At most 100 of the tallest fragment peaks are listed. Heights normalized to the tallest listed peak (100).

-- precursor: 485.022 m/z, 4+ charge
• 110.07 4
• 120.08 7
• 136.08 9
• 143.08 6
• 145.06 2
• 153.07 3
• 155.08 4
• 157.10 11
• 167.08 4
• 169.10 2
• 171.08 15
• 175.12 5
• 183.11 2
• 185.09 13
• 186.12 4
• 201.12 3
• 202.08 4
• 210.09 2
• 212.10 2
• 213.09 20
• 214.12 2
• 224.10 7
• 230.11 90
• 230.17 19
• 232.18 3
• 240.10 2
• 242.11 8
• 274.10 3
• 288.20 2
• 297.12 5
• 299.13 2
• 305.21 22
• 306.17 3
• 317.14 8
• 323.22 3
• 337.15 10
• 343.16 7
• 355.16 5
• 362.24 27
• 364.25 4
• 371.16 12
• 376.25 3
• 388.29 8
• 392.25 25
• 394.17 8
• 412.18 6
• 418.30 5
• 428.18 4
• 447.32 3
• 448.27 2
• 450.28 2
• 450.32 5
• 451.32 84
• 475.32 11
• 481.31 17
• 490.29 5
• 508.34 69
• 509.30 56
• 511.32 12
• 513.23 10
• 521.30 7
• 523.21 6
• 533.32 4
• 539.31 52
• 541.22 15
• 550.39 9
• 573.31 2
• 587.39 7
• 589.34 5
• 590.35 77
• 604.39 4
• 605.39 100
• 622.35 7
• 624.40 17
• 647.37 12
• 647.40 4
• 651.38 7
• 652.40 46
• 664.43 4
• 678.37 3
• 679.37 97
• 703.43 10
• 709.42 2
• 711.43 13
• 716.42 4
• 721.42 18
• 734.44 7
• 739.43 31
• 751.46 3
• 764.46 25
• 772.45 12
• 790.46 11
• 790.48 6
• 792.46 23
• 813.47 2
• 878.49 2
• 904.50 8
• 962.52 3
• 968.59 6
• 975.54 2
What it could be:
1) [TMTpro]-GFP[Oxidation]GLP[Oxidation]GPSGEPGK[TMTpro]	likely, 75%
Observed mass: 1936.059 Da
Matched peaks: y3 at 605.39, b4 at 679.37, y1 at 451.32, y2 at 508.34, b2 at 509.30, b1 at 362.24, a5 at 764.46, b5 at 792.46, whole tag at 305.21, a2 at 481.31, internal P[Oxidation]GPSGE at 541.22, internal PSGE at 371.16, internal GPS at 242.11, internal GPS-H2O at 224.10, b3 at 622.35, y4 at 734.44, imm(F) at 120.08, a4 at 651.38, y3-H2O at 587.39, internal P[Oxidation]GPSG at 412.18, internal P[Oxidation]GPS at 355.16, y4-H2O at 716.42, internal SGE at 274.10, b7 at 962.52, y9++ at 573.31, internal GPSG at 299.13, y6 at 878.49, y7 at 975.54

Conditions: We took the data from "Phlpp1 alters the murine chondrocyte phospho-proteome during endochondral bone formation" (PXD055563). The sample analysed here came from Mus musculus. Conditions of this sample: material: chondrocytes; extract: total protein (unenriched); fraction: 10. Proteins were proteolysed with trypsin. These spectra were measured on Orbitrap Fusion Lumos.